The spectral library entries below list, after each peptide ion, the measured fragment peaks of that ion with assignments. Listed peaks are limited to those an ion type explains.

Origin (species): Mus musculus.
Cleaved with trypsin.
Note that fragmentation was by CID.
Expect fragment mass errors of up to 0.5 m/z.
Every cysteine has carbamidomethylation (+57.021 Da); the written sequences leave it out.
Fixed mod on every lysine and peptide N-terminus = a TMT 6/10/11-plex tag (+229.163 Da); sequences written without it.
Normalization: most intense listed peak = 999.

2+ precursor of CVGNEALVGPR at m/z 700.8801
255.3  116 [y2-NH3]
312.2  321 [y3-NH3]
362.3  235 [a1]
390.2  465 [b1]
489.4  301 [b2]
612.4  686 [y6]
613.4  115 [y6 M+1]
660.4  171 [b4]
692.1  844 [precursor-H2O^2]
741.6  119 [y7]
789.4  507 [b5]
855.5  174 [y8]
860.5  532 [b6]
912.6  655 [y9]
973.6  678 [b7]
1011.7  774 [y10]
1072.6  999 [b8]
1129.7  402 [b9]
Confidence in the match: 0.99